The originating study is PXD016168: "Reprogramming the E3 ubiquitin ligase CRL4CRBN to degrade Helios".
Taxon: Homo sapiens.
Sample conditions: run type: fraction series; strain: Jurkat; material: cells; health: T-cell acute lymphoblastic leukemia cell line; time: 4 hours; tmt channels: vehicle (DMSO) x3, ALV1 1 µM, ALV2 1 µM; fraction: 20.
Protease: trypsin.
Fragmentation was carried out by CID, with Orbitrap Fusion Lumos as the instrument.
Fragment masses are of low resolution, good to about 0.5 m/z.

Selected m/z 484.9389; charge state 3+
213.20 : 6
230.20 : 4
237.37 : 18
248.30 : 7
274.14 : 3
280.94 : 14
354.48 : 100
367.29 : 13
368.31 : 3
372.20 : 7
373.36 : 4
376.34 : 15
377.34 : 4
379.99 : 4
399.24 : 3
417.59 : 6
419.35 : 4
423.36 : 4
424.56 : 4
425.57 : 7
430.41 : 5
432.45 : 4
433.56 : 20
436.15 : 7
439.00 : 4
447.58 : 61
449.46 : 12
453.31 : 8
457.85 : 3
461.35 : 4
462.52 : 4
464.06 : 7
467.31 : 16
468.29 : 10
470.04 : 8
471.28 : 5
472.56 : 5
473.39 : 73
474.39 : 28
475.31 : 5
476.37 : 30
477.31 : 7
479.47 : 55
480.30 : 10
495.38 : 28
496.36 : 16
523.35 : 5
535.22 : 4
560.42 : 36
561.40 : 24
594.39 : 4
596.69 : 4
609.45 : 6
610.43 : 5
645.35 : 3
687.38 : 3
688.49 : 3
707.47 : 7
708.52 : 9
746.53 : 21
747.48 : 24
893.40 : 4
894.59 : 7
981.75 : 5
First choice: (+229.16)-HQPN(+0.98)WSPK(+229.16) (85%); alternatively (+229.16)-HQ(+0.98)PNWSPK(+229.16) (10%)
Mods: a TMT 6/10/11-plex tag on the N-terminus, deamidation on N4 and a TMT 6/10/11-plex tag on K8; Chemical formula: C61[13C]8H103N15[15N]2O17; Calculated mass: 1451.7927 Da; Mass error: +1.5 ppm; Explained intensity: 52%; Bond coverage: 6 of 7; From protein: Adenosine deaminase (ADA, P00813); Location: 157-164; Precursor neutral mass: 1451.795 Da; Order taken from the database: P3-N4
Fragment matches under the best match:
237.37	y2++
280.94	y3++
354.48	b4++
367.29	b1
368.31	b1 isotope
376.34	y1
377.34	y1 isotope
447.58	b5++
467.31	a2
473.39	y2
474.39	y2 isotope
495.38	b2
560.42	y3
707.47	b4
746.53	y4